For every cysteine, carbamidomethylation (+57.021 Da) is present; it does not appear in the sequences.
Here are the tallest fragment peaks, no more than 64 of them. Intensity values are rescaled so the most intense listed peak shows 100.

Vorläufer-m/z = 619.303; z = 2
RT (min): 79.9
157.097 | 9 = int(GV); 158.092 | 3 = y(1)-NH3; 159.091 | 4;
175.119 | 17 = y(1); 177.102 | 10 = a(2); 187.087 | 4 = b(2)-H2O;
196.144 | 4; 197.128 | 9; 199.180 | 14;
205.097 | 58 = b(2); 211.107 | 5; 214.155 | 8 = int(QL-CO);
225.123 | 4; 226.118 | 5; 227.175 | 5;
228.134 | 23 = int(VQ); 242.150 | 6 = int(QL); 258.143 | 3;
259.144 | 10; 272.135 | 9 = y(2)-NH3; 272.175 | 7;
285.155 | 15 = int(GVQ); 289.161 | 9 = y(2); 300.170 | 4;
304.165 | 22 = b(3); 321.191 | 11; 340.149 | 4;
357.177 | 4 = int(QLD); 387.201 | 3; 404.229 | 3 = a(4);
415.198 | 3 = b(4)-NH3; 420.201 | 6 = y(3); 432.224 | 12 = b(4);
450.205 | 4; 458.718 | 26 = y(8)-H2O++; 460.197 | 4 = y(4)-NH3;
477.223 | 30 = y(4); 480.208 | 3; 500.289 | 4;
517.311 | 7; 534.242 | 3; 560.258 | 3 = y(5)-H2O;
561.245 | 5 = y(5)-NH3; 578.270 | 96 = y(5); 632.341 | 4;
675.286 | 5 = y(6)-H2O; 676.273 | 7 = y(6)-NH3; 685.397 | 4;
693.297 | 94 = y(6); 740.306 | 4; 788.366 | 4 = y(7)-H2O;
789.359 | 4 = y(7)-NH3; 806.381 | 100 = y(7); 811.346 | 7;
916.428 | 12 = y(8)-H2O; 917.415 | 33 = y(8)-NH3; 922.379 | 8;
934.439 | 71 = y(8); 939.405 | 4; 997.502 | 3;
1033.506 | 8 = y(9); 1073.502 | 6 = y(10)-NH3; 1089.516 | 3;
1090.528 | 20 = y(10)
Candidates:
#1 FGVQLDTGMNR	99%
Theoretical neutral mass: 1236.5921 Da
Explained intensity: 83%
Cleavages seen: 10 of 10
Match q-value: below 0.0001
Precursor neutral mass: 1236.591 Da

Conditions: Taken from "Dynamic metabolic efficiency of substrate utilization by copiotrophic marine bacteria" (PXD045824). The study's record names Alteromonas macleodii and Ruegeria pomeroyi DSS-3. Sample details: strain: DSS-3; material: cells; medium: acetate. Proteins were proteolysed with trypsin. The experiment used Orbitrap Fusion as its mass spectrometer.